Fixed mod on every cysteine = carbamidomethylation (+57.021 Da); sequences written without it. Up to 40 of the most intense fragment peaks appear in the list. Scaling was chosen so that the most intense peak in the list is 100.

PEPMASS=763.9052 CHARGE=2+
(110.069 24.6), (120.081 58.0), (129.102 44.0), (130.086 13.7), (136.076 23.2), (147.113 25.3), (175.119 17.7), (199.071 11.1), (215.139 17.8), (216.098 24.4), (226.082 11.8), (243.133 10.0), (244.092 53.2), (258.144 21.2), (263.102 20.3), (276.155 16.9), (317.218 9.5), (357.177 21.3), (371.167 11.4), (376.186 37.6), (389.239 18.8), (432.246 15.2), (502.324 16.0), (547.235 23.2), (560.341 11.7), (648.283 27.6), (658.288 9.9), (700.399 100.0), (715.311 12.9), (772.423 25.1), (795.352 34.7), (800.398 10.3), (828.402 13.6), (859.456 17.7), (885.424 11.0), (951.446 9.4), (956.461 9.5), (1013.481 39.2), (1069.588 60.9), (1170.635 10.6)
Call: NEITPLSPDKN[Deamidated]GLK [very strong]
Modifications: deamidation on N11
Molecular formula: C66H111N17O24
Matched intensity: 36%
Backbone bonds with an ion: 9 of 13
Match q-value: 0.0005
Neutral mass: 1525.796 Da
Order not fixed by the main ion series: N1-E2, P5-L6, P8-D9, G12-L13
Fragment assignments:
y1-H2O: 129.102
y1-NH3: 130.086
y1: 147.113
a2: 216.098
b2-H2O: 226.082
b2: 244.092
y3: 317.218
b3: 357.177
y4: 432.246
y5: 560.341
y7: 772.423
y8: 859.456
y10: 1069.588
y11: 1170.635

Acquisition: Sample species: Schistosoma mansoni. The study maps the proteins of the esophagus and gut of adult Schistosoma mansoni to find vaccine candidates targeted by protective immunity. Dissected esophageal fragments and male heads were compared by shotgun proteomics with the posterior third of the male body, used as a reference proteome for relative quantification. Sample details: material: male head; time: adult, 45 days after mouse infection; sex: male. The sample was digested using trypsin.